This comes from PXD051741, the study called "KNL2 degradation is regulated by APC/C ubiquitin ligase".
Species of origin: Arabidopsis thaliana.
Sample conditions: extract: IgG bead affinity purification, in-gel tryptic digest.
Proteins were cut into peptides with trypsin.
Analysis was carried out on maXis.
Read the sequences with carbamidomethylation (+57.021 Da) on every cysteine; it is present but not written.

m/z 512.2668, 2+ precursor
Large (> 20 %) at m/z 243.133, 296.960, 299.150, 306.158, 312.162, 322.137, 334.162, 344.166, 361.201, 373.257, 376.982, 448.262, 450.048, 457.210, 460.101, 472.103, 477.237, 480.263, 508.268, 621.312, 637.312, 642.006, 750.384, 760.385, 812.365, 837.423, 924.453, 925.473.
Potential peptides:
1) VSSLEFWR (0.99)
Mods: none; Elemental formula: C48H70N12O13; Explained intensity: 39%; Bond coverage: 6 of 7; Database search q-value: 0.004; Specificity: one end was not made by the enzyme; Order not fixed by the main ion series: W7-R8
Identified fragments: 361.201 (y2) | 508.268 (y3) | 637.312 (y4) | 750.384 (y5) | 837.423 (y6) | 924.453 (y7) | 344.166 (y2-NH3) | 477.237 (internal-SLEF)